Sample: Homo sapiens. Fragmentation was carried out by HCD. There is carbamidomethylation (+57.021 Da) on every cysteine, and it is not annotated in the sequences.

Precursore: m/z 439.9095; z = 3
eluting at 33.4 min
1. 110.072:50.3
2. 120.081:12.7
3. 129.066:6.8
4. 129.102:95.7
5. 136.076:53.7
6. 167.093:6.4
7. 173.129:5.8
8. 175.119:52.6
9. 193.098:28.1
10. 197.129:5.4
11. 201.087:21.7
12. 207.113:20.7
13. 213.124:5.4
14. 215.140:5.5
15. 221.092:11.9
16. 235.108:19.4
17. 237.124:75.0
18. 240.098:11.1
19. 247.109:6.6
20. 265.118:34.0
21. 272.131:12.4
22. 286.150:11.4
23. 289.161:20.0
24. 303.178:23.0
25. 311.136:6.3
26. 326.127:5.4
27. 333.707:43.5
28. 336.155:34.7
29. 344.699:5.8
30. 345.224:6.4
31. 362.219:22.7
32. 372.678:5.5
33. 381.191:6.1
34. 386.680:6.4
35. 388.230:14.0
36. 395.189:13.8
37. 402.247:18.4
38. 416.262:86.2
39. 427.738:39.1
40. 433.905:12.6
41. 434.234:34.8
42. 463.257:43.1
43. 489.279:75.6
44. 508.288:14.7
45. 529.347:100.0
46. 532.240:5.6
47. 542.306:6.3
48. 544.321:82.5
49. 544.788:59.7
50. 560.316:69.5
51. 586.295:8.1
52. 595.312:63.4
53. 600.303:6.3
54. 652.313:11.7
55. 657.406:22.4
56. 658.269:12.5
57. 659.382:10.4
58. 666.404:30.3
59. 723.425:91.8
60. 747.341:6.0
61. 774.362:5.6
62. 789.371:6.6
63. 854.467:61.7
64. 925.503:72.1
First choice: KTYAMGHLIQR
Probability correct: 0.99
Close rivals: -
Modifications: none
Molecular formula: C58H96N18O15S
Mass error: +3.3 ppm
Matched intensity: 65%
Source protein: Tumor necrosis factor ligand superfamily member 13B (TNFSF13B, Q9Y275)
Species: Homo sapiens
Precursor neutral mass: 1316.707 Da
Order not fixed by the main ion series: none
Ion assignments: 175.119 = y1; 303.178 = y2; 416.262 = y3; 529.347 = y4; 666.404 = y5; 333.707 = y5++; 723.425 = y6; 362.219 = y6++; 854.467 = y7; 427.738 = y7++; 925.503 = y8; 463.257 = y8++; 544.788 = y9++; 595.312 = y10++; 652.313 = b6; 789.371 = b7; 395.189 = b7++; 286.150 = y2-NH3; 213.124 = b2-NH3; 386.680 = b7-NH3++; 433.905 = precursor-H2O+++; 434.234 = precursor-NH3+++; 207.113 = int. YA-CO; 235.108 = int. YA; 237.124 = int. TY-CO; 247.109 = int. TY-H2O; 265.118 = int. TY; 326.127 = int. MGH; 336.155 = int. TYA; 110.072 = H immonium; 136.076 = Y immonium